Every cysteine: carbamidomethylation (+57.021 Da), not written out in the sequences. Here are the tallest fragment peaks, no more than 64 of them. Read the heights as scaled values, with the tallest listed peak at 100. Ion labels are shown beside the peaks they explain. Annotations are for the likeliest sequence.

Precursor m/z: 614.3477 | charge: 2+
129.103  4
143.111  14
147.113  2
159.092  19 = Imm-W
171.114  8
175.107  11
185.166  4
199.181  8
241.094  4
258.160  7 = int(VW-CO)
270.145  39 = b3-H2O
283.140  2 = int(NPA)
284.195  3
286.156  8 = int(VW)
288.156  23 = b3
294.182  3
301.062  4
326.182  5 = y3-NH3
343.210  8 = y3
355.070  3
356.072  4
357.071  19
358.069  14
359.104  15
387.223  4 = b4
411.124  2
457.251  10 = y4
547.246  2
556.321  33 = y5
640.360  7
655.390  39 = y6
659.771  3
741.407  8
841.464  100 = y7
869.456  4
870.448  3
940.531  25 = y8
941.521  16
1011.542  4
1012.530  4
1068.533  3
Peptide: SSLVWVVNPAR [99%]
Chemical formula: C56H90N16O15; Theoretical neutral mass: 1226.6772 Da; Precursor error: +3.0 ppm; Intensity explained: 64%; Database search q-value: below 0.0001; Source protein: UbiH, 2-octaprenyl-6-methoxyphenol hydroxylase (ubiH, Q577X2); Position in protein: 262-272; Protein's organism: Brucella abortus; Measured neutral mass: 1226.681 Da

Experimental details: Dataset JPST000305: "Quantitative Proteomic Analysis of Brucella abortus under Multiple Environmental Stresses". The biological material was derived from Brucella abortus. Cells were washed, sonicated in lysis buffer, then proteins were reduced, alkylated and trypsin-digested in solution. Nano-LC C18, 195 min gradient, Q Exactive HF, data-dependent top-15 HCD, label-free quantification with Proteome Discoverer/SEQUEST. Recorded for this sample: strain: 104-M; material: cells. For digestion, trypsin was used.